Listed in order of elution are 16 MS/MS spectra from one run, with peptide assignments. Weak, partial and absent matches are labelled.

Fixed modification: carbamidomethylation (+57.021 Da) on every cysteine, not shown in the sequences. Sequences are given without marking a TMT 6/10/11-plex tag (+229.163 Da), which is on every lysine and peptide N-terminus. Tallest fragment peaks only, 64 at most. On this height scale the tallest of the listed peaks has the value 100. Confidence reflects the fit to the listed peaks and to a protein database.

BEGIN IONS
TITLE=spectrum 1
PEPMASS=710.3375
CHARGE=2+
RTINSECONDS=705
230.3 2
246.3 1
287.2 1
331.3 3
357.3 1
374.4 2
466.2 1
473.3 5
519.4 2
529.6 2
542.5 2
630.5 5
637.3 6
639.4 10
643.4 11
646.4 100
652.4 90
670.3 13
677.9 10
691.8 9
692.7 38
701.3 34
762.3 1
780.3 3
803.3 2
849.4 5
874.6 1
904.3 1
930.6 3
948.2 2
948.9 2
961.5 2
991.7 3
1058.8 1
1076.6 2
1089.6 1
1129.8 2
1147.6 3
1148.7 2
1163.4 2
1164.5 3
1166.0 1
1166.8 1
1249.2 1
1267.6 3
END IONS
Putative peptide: TSTSSSS(ph)VQAR, 0.70; TSTS(ph)SSSVQAR, 0.10; TSTSS(ph)SSVQAR, 0.05; something unlisted, 0.15
The fragments leave the site open.
Taxon: Homo sapiens
Peak identities for the leading candidate: b(1) (331.3), y(3) (374.4), y(4) (473.3), b(3) (519.4), precursor-H2O++ (701.3), b(7)-H3PO4 (849.4), y(10)-H3PO4 (991.7), b(9)-H3PO4 (1076.6), b(10)-H3PO4 (1147.6), b(10)-H3PO4 isotope (1148.7)

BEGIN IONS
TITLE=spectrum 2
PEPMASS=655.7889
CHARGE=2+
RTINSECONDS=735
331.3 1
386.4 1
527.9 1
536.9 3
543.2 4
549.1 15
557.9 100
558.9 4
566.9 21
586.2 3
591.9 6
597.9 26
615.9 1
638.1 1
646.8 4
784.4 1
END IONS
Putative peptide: RSIS(ph)ESS(ph)R, 0.30; RSIS(ph)ES(ph)SR, 0.30; RS(ph)ISESS(ph)R, 0.15; RS(ph)ISES(ph)SR, 0.15
The fragments leave the site open.
Taxon: Homo sapiens
Peak identities for the leading candidate: y(4) (557.9), y(4) isotope (558.9), b(3) (586.2), precursor-H2O++ (646.8), b(5)-H3PO4 (784.4)

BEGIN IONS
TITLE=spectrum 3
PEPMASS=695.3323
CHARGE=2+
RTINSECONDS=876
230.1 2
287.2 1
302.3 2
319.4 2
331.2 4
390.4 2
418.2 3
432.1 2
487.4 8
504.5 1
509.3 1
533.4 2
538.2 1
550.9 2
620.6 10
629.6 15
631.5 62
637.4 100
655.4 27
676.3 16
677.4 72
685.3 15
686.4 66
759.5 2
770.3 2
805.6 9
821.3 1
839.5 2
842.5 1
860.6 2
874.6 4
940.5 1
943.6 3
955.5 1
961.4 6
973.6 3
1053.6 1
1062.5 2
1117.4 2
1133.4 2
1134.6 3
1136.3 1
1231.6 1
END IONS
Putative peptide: TSS(ph)NASTISGR, 0.98
Monoisotopic mass: 1388.6500 Da; Error: +0.0 ppm; Intensity explained: 27%; Backbone bonds with an ion: 5 of 10; Taxon: Homo sapiens
Peak identities: y(3) (319.4), b(1) (331.2), b(2) (418.2), b(3)-H3PO4 (487.4), y(6) (620.6), precursor-H2O++ (686.4), b(6)-H3PO4 (759.5), b(5) (770.3), y(8) (805.6), b(6)-H2O (839.5), b(7)-H3PO4 (860.6), y(9)-H3PO4 (874.6), y(10)-H3PO4 (961.4), b(8)-H3PO4 (973.6), b(10)-H3PO4 (1117.4)

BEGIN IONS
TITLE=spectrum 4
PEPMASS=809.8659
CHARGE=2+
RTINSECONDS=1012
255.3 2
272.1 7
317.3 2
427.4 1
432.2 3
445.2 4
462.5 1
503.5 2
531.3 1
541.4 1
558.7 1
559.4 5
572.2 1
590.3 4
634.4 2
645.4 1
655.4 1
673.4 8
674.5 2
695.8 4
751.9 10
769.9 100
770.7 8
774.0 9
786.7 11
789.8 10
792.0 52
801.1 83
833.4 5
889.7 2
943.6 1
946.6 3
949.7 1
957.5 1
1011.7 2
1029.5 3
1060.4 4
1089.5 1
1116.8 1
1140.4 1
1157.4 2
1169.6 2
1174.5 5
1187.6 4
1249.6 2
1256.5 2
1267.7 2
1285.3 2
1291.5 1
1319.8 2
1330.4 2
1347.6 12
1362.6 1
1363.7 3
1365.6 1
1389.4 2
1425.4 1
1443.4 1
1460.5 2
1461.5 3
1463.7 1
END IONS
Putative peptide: SQNNIY(ph)SACPR, 0.95
Monoisotopic mass: 1617.7173 Da; Error: -0.1 ppm; Intensity explained: 40%; Backbone bonds with an ion: 8 of 10; Taxon: Homo sapiens
Peak identities: y(2) (272.1), b(1) (317.3), y(3) (432.2), b(2) (445.2), b(3) (559.4), y(5) (590.3), b(4) (673.4), b(4) isotope (674.5), b(5) (786.7), precursor-H2O++ (801.1), y(6) (833.4), y(7) (946.6), b(6) (1029.5), y(8) (1060.4), y(9) (1174.5), b(8) (1187.6), b(9) (1347.6)

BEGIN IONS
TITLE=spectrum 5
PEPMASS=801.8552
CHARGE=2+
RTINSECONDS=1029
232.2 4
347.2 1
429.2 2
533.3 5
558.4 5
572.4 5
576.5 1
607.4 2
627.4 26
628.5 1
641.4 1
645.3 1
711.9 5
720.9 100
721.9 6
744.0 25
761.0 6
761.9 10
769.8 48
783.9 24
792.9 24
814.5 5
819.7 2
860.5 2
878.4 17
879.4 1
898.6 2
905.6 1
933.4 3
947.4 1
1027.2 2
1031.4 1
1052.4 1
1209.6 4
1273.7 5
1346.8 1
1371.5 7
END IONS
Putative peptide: AGAES(ph)PTM(ox)SVDGR, 0.95
Monoisotopic mass: 1601.6959 Da; Error: -0.1 ppm; Intensity explained: 27%; Backbone bonds with an ion: 5 of 12; Taxon: Homo sapiens
Peak identities: y(2) (232.2), y(3) (347.2), y(5) (533.3), b(4) (558.4), b(5)-H3PO4 (627.4), b(5)-H3PO4 isotope (628.5), precursor-H2O++ (792.9), y(8) (878.4), y(8) isotope (879.4), y(9)-H3PO4 (947.4), b(11)-H3PO4 (1273.7), b(11) (1371.5)

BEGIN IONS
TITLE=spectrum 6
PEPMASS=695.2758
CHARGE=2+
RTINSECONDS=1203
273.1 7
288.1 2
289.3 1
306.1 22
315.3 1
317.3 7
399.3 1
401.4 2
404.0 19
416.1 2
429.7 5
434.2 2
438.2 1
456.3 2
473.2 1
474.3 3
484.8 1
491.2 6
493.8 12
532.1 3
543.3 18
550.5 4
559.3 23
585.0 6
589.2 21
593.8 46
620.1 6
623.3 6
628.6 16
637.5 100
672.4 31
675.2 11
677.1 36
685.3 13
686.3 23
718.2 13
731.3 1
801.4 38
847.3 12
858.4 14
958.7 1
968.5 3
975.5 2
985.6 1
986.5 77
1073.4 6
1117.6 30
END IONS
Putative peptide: SPEEEGQMSS(ph), 0.90; SPEEEGQMS(ph)S, 0.10
The fragments leave the site open.
Monoisotopic mass: 1388.5370 Da; Error: +0.0 ppm; Intensity explained: 53%; Backbone bonds with an ion: 7 of 9; Taxon: Homo sapiens
Peak identities for the leading candidate: y(2) (273.1), y(3)-H3PO4 (306.1), b(1) (317.3), y(3) (404.0), y(4)-H3PO4 (434.2), y(5)-H3PO4 (491.2), y(4) (532.1), b(3) (543.3), y(5) (589.2), b(4) (672.4), precursor-H2O++ (686.3), y(6) (718.2), b(5) (801.4), y(7) (847.3), b(6) (858.4), b(7)-H2O (968.5), y(9)-H3PO4 (975.5), b(7) (986.5), y(9) (1073.4), b(8) (1117.6)

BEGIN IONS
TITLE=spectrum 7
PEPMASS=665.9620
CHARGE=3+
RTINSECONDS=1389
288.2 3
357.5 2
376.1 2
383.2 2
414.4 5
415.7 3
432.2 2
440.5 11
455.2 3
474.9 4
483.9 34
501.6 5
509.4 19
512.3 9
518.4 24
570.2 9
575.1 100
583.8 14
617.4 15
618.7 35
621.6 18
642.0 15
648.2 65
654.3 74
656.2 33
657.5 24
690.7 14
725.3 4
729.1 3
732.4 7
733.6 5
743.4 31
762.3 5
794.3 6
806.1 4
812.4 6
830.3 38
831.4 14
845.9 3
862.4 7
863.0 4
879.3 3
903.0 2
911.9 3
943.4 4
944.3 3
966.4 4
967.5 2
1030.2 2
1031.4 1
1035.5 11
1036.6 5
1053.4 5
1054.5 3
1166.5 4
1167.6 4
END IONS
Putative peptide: EQMM(ox)NSSISSGSGS(ph)LR, 0.35; EQMM(ox)NSSISSGS(ph)GSLR, 0.30; EQM(ox)MNSSISSGSGS(ph)LR, 0.25; EQMM(ox)NSSISS(ph)GSGSLR, 0.05
The fragments leave the site open.
Taxon: Homo sapiens
Peak identities for the leading candidate: y(2) (288.2), y(4)-H3PO4 (414.4), y(8)++ (415.7), b(5)++ (440.5), y(3) (455.2), b(6)++ (483.9), y(4) (512.3), b(8)-H2O++ (575.1), b(8)++ (583.8), y(6) (656.2), b(11)-H2O++ (690.7), y(7)-H2O (725.3), y(8)-H3PO4 (732.4), y(7) (743.4), b(14)-H3PO4++ (806.1), y(8)-H2O (812.4), y(8) (830.3), y(8) isotope (831.4), b(14)-H2O++ (845.9), b(5) (879.3), y(9) (943.4), y(9) isotope (944.3), b(6) (966.4), b(6) isotope (967.5), b(7)-H2O (1035.5), b(7) (1053.4), b(7) isotope (1054.5), b(8) (1166.5), b(8) isotope (1167.6)

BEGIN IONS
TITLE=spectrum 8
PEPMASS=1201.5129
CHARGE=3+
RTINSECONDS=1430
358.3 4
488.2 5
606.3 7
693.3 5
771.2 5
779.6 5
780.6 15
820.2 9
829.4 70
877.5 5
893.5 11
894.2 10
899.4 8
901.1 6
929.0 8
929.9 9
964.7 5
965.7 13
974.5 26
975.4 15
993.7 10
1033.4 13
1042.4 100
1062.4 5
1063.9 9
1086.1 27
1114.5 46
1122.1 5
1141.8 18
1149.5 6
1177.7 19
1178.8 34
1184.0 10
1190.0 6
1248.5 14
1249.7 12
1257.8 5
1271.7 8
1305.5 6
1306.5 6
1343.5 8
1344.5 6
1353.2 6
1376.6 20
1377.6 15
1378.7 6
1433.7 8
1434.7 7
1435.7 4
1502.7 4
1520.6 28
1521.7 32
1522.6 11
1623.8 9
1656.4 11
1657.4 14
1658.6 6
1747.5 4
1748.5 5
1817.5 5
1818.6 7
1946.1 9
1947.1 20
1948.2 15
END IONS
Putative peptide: QPGSTAQYDAGAGSPEAEPTDSDS(ph)PPSSSADASR, 0.85; QPGSTAQYDAGAGSPEAEPTDS(ph)DSPPSSSADASR, 0.10
The fragments leave the site open.
Monoisotopic mass: 3601.5169 Da; Error: +0.0 ppm; Intensity explained: 42%; Backbone bonds with an ion: 18 of 33; Taxon: Homo sapiens
Peak identities for the leading candidate: b(1) (358.3), y(6) (606.3), y(7) (693.3), y(15)++ or y(8) (780.6), y(9) (877.5), y(17)++ (893.5), b(7) (899.4), y(18)++ (929.0), y(10) (974.5), y(10) isotope (975.4), y(19)++ (993.7), b(8) (1062.4), b(20)-H2O++ (1063.9), b(9) (1177.7), b(10) (1248.5), b(10) isotope (1249.7), b(11) (1305.5), y(13) (1343.5), y(13) isotope (1344.5), b(12) (1376.6), b(12) isotope (1377.6), b(13) (1433.7), b(13) isotope (1434.7), b(14) (1520.6), b(14) isotope (1521.7), y(16) (1656.4), y(16) isotope (1657.4), b(18) (1947.1), b(18) isotope (1948.2)

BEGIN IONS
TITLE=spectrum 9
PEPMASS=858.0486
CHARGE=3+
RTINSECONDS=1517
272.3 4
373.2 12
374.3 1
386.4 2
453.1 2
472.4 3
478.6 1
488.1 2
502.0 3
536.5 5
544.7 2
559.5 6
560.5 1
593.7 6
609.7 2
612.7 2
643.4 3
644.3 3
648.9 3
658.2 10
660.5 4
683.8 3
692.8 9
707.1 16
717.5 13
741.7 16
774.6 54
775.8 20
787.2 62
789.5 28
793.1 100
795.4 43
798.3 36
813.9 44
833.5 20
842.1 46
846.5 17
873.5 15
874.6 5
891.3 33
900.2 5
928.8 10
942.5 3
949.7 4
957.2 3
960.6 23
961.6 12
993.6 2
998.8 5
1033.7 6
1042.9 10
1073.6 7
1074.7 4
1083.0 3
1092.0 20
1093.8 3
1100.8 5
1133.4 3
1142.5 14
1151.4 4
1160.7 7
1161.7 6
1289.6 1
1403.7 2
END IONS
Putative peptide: RTS(ph)STCS(ph)NESLSVGGTSVTPR, 0.30; RTSS(ph)TCS(ph)NESLSVGGTSVTPR, 0.30; RTSST(ph)CS(ph)NESLSVGGTSVTPR, 0.15; RT(ph)SSTCS(ph)NESLSVGGTSVTPR, 0.10; something unlisted, 0.15
The fragments leave the site open.
Taxon: Homo sapiens
Peak identities for the leading candidate: y(2) (272.3), y(3) (373.2), y(3) isotope (374.3), b(1) (386.4), y(4) (472.4), b(6)++ (502.0), b(7)-H3PO4++ (536.5), y(5) (559.5), y(5) isotope (560.5), b(8)-H3PO4++ (593.7), b(9)-H3PO4++ (658.2), y(6) (660.5), b(9)++ (707.1), y(7) (717.5), y(8) (774.6), y(8) isotope (775.8), b(11)-H2O++ or b(11)-NH3++ (798.3), y(9) (873.5), y(9) isotope (874.6), b(13)++ (900.2), b(14)++ (928.8), y(10)-H2O (942.5), b(15)++ (957.2), y(10) (960.6), y(10) isotope (961.6), y(11) (1073.6), y(11) isotope (1074.7), b(18)++ (1100.8), y(12) (1160.7), y(12) isotope (1161.7), y(14) (1403.7)

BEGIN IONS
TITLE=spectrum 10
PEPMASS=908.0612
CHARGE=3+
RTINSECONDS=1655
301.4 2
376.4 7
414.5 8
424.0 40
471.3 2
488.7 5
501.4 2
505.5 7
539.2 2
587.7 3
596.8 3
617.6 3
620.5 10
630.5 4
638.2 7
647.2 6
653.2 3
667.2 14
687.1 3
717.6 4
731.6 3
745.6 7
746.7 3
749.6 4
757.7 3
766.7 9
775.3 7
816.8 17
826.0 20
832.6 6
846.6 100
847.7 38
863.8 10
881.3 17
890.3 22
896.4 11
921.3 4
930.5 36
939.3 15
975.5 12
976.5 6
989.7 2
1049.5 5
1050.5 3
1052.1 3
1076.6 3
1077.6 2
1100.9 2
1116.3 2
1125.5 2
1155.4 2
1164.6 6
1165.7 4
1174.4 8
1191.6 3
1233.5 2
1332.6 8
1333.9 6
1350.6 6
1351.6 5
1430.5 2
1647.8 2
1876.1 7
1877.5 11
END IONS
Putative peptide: AISEDSGCDS(ph)VTDTEPEDEK, 0.85; AISEDSGCDSVT(ph)DTEPEDEK, 0.10
The fragments leave the site open.
Monoisotopic mass: 2721.1618 Da; Error: -0.0 ppm; Intensity explained: 68%; Backbone bonds with an ion: 17 of 19; Taxon: Homo sapiens
Peak identities for the leading candidate: b(1) (301.4), y(1) (376.4), b(2) (414.5), y(5)++ (424.0), b(3) (501.4), y(2) (505.5), b(10)-H3PO4++ (617.6), y(3) (620.5), b(4) (630.5), y(9)++ (647.2), b(11)-H3PO4++ (667.2), b(5) (745.6), b(5) isotope (746.7), y(4) (749.6), b(12)++ (766.7), b(13)-H3PO4++ (775.3), b(6) (832.6), y(5) (846.6), y(5) isotope (847.7), b(15)-H3PO4++ (890.3), b(15)++ (939.3), y(6) (975.5), y(6) isotope (976.5), y(15)++ (989.7), b(8) (1049.5), b(8) isotope (1050.5), b(17)++ (1052.1), y(7) (1076.6), y(7) isotope (1077.6), b(19)-H3PO4++ (1125.5), y(18)++ (1155.4), b(9) (1164.6), b(9) isotope (1165.7), b(19)++ (1174.4), y(8) (1191.6), b(10)-H3PO4 (1233.5), b(11)-H3PO4 (1332.6), b(16)-H3PO4 (1876.1)

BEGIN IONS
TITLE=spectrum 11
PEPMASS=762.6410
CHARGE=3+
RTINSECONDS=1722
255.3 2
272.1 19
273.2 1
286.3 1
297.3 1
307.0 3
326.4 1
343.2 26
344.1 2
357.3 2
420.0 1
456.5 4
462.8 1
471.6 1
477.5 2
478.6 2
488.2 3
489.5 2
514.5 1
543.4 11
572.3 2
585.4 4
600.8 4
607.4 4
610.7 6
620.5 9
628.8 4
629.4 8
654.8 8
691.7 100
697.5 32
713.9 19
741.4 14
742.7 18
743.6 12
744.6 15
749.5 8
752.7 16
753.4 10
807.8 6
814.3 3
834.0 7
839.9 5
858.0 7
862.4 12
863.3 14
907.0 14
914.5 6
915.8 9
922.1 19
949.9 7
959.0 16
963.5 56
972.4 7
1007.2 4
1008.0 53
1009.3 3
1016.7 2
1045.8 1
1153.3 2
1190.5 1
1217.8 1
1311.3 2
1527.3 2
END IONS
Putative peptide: M(ox)NEEISS(ph)DSES(ph)ESLAPR, 0.40; M(ox)NEEIS(ph)SDSES(ph)ESLAPR, 0.25; M(ox)NEEISSDS(ph)ES(ph)ESLAPR, 0.20; M(ox)NEEIS(ph)S(ph)DSESESLAPR, 0.05
The fragments leave the site open.
Taxon: Homo sapiens
Peak identities for the leading candidate: y(2) (272.1), y(3) (343.2), y(4) (456.5), y(5) (543.4), b(8)-H2O++ (607.4), b(9)-H3PO4++ (610.7), y(11)-H3PO4++ or b(3) (620.5), y(7)-H3PO4 (741.4), b(4) (749.5), b(11)++ (807.8), y(14)++ (834.0), b(5) (862.4), b(12)-H2O++ (863.3), b(13)++ (915.8), b(15)-H3PO4++ (959.0), b(14)-H2O++ (963.5), b(14)++ (972.4), b(15)++ (1008.0)

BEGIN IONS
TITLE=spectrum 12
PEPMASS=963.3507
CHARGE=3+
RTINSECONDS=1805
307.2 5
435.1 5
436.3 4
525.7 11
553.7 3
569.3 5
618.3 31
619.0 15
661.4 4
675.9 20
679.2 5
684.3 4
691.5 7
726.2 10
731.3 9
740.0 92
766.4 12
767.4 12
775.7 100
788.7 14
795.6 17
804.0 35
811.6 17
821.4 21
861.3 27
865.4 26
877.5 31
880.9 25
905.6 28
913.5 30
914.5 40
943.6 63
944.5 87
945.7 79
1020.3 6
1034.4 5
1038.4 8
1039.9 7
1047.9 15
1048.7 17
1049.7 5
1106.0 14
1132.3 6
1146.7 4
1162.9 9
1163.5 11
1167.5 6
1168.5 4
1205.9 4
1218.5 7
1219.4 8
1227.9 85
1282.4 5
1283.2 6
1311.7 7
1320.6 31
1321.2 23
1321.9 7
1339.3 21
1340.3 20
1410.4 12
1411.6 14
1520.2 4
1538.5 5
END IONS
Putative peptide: AIHS(ph)SDEGEDQAGDEDEDDEWDD, 0.50; AIHSS(ph)DEGEDQAGDEDEDDEWDD, 0.50
The fragments leave the site open.
Taxon: Homo sapiens
Peak identities for the leading candidate: y(3) (435.1), b(7)++ (525.7), b(8)++ (553.7), b(9)-H3PO4++ (569.3), b(9)++ (618.3), b(10)++ (675.9), y(5) (679.2), b(12)-H3PO4++ (726.2), b(11)-NH3++ or b(11)-H2O++ (731.3), b(11)++ (740.0), b(12)-H2O++ (766.4), b(12)++ (775.7), b(13)++ (804.0), b(14)++ (861.3), y(8)-H2O (1020.3), y(8) (1038.4), b(17)++ (1047.9), b(19)++ (1162.9), y(9) (1167.5), y(9) isotope (1168.5), b(20)++ (1227.9), y(10) (1282.4), b(21)-H2O++ (1311.7), b(21)++ (1320.6), y(11) (1339.3), y(11) isotope (1340.3), y(12) (1410.4), y(13) (1538.5)

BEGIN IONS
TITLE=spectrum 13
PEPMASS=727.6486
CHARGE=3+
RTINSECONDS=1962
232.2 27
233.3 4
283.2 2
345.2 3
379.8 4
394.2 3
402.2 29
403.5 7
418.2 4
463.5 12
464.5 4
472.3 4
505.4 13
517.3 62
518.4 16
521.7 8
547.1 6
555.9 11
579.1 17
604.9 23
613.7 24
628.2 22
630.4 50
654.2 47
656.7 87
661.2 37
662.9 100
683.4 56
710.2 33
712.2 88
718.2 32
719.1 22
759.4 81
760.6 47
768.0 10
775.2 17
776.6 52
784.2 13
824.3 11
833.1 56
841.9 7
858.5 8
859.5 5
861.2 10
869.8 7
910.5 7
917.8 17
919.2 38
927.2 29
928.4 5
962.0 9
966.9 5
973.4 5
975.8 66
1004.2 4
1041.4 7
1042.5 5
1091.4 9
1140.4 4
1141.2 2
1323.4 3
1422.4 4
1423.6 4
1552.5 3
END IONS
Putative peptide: TSSSS(ph)PANS(ph)DVEIDGIGR, 0.55; TSSS(ph)SPANS(ph)DVEIDGIGR, 0.30; TSS(ph)SSPANS(ph)DVEIDGIGR, 0.10
The fragments leave the site open.
Taxon: Homo sapiens
Peak identities for the leading candidate: y(2) (232.2), y(3) (345.2), y(4) (402.2), b(2) (418.2), b(8)-H3PO4++ (472.3), b(3) (505.4), y(5) (517.3), y(5) isotope (518.4), b(9)-H3PO4++ (555.9), y(11)-H3PO4++ (579.1), b(9)++ (604.9), b(10)-H3PO4++ (613.7), y(11)++ (628.2), y(6) (630.4), y(13)++ or b(11)++ (712.2), b(5) or y(7) (759.4), b(12)++ (776.6), b(13)-H3PO4++ (784.2), b(13)++ (833.1), y(8) (858.5), y(8) isotope (859.5), b(15)-H3PO4++ (869.8), b(15)++ (919.2), y(9) (973.4), b(16)++ (975.8), b(17)++ (1004.2), b(8) (1041.4), y(10) (1140.4), y(10) isotope (1141.2)

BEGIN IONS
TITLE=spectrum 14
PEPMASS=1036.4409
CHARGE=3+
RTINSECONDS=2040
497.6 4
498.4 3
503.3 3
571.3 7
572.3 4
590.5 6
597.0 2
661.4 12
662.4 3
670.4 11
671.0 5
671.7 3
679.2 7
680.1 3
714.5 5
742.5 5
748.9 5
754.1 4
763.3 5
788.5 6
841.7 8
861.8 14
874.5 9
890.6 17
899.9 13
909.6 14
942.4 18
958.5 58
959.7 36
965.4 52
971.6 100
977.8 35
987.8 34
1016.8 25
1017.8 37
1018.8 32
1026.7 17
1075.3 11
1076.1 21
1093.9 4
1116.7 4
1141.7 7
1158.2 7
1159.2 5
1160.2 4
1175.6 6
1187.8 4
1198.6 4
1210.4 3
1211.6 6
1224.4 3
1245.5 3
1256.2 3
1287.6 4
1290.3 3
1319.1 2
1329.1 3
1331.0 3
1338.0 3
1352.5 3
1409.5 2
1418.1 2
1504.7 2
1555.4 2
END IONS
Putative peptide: VIGQDHDFSES(ph)S(ph)EEEAPAEASSGALR, 0.45; VIGQDHDFS(ph)ES(ph)SEEEAPAEASSGALR, 0.30; VIGQDHDFS(ph)ESS(ph)EEEAPAEASSGALR, 0.25
The fragments leave the site open.
Taxon: Homo sapiens
Peak identities for the leading candidate: y(5) (503.3), y(6) (590.5), y(7) (661.4), y(7) isotope (662.4), b(10)-H2O++ (670.4), b(5) (742.5), y(10) (958.5), y(10) isotope (959.7), b(16)-H3PO4++ (1026.7), b(16)++ or b(17)-H3PO4++ (1075.3), b(8) (1141.7), b(9)-NH3 (1211.6), y(23)-H3PO4++ (1256.2), y(13) (1287.6), b(25)-H3PO4++ (1418.1)

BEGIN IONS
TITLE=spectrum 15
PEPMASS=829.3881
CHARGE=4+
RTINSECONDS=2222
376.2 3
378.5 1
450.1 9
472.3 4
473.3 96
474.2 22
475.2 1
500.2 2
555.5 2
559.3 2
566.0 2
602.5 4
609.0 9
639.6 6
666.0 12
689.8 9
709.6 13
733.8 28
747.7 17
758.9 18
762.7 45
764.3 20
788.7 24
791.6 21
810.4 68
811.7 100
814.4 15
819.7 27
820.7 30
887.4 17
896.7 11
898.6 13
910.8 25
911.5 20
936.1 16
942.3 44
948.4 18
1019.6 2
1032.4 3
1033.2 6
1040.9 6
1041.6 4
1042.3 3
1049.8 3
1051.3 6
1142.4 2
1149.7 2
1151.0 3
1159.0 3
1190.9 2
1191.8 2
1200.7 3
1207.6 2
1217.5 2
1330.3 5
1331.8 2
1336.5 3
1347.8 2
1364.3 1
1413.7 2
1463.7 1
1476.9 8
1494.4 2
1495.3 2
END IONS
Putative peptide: TASISS(ph)S(ph)PSEGTPTVGSYGCTPQSLPK, 0.45; TASISSS(ph)PS(ph)EGTPTVGSYGCTPQSLPK, 0.15; TASIS(ph)SS(ph)PSEGTPTVGSYGCTPQSLPK, 0.15; TASISS(ph)SPS(ph)EGTPTVGSYGCTPQSLPK, 0.05; something unlisted, 0.20
The fragments leave the site open.
Taxon: Homo sapiens
Peak identities for the leading candidate: y(1) (376.2), y(6)++ (450.1), y(2) (473.3), y(2) isotope (474.2), b(4) (602.5), y(9)++ (609.0), y(11)++ (733.8), b(13)-H3PO4++ or b(12)++ (747.7), y(12)++ (762.7), y(13)++ (811.7), b(15)-H2O++ (887.4), b(15)++ (896.7), y(6) (898.6), y(15)++ (910.8), b(18)-H2O++ (1040.9), b(9) (1207.6), b(10) (1336.5)

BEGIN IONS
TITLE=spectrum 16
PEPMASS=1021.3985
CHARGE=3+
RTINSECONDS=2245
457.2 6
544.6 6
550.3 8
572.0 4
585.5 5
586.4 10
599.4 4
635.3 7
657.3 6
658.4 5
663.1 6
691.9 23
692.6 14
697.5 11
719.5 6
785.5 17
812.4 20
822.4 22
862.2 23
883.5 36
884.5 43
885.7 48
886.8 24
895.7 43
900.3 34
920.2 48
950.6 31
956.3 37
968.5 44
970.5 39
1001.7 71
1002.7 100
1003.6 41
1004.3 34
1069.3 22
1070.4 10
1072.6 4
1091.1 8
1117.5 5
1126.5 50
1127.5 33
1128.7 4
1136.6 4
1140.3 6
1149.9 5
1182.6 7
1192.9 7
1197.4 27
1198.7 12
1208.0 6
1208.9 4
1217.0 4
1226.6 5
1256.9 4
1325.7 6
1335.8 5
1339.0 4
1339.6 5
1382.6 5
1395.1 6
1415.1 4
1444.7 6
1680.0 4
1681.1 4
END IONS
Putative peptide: VQEAQDS(ph)DSDS(ph)EGGAAGGEADM(ox)DFLR, 0.55; VQEAQDSDS(ph)DS(ph)EGGAAGGEADM(ox)DFLR, 0.30; VQEAQDS(ph)DS(ph)DSEGGAAGGEADM(ox)DFLR, 0.15
The fragments leave the site open.
Taxon: Homo sapiens
Peak identities for the leading candidate: b(2) (457.2), y(4) (550.3), b(3) (586.4), y(11)++ (599.4), b(4) (657.3), y(14)++ (691.9), y(5) (697.5), b(5) (785.5), y(6) (812.4), y(7) (883.5), b(15)-H3PO4++ (884.5), b(6) (900.3), b(16)-H3PO4++ (920.2), y(9) (1069.3), y(9) isotope (1070.4), y(10) (1126.5), y(10) isotope (1127.5), b(8) (1182.6), y(11) (1197.4), b(22)-H3PO4++ (1208.0), b(22)++ (1256.9), y(13) (1325.7), b(24)-H3PO4++ (1339.0), y(14) (1382.6), b(25)++ (1444.7)

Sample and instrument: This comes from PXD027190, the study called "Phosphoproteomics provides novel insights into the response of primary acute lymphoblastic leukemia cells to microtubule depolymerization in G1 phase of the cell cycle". Sample origin: Homo sapiens. Recorded for this sample: strain: ALL-5 primary acute lymphoblastic leukemia cells; material: cells (G1 phase, elutriated); health: acute lymphoblastic leukemia; medium: Iscove's Modified Dulbecco's Medium with supplements; extract: phosphopeptide enriched (TiO2 and Fe-NTA). The proteins were cleaved with trypsin. These spectra were measured on Orbitrap Fusion Lumos. Fragment tolerance: 0.5 m/z.